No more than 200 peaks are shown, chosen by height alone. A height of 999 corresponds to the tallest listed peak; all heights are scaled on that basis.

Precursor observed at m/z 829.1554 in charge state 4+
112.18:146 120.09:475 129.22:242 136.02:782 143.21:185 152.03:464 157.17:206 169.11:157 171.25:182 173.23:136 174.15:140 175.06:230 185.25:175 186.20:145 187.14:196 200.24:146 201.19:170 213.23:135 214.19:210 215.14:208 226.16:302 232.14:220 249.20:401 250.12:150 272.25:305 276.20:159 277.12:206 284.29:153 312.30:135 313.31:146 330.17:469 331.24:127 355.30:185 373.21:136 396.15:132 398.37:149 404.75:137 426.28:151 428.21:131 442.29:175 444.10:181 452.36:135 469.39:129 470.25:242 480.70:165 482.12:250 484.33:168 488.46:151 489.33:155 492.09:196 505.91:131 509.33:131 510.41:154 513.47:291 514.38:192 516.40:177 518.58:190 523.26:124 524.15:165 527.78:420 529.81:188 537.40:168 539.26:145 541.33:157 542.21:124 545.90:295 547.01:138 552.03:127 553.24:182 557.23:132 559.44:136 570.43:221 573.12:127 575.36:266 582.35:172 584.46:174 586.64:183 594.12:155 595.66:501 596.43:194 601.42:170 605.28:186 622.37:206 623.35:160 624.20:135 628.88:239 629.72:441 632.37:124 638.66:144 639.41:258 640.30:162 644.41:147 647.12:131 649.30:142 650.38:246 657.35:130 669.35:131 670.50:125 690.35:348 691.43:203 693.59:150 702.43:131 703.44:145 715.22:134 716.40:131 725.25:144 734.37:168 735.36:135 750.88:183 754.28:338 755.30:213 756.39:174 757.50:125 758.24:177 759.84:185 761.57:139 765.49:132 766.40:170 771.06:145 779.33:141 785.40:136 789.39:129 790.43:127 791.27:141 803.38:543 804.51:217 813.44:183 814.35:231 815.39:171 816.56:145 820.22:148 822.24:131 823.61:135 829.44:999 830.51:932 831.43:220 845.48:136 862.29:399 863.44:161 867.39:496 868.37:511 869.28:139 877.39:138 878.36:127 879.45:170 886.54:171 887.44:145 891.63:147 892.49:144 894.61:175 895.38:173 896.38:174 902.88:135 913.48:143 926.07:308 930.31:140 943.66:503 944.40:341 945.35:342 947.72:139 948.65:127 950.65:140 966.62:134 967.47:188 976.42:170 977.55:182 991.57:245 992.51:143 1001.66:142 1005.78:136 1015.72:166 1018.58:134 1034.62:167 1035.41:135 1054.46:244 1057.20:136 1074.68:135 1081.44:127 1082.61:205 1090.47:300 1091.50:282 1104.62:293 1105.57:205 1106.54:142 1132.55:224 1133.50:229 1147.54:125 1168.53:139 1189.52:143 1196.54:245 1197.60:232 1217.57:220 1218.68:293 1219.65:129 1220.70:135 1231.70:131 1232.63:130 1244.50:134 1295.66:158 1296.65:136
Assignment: SPVNDHPFC(cam)LFNPQEDAQILEKEYGIPR (confidence 99%)
Chemical formula: C148H221N39O46S
Error: +1.5 ppm
Explained intensity: 15%
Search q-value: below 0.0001
Protein match: Serine/threonine kinase YeaG (yeaG, P0ACY5)
Position in protein: 142-169
Protein's organism: Escherichia coli
Peak identities:
mz,ion
120.09,Imm-F
136.02,Imm-Y
175.06,y1
272.25,y2
284.29,b3
442.29,y4
527.78,b9(2+)
605.28,y5
629.72,y16(3+)
650.38,b6
734.37,y6
754.28,y19(3+)
862.29,y7
863.44,y7 13C
943.66,y16(2+)
991.57,y8
992.51,y8 13C
1054.46,b9
1104.62,y9
1217.57,y10 or b21-H2O(2+)

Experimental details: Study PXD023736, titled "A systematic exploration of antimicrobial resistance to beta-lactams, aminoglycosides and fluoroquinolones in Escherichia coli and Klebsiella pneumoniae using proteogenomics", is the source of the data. Organism of origin: Escherichia coli. Experimental condition: material: cell pellet; medium: Mueller-Hinton II broth; time: overnight culture. The proteins underwent trypsin digestion. Acquired on Orbitrap Fusion Lumos with HCD. Fragments were measured at unit resolution, so match them within 0.5 m/z.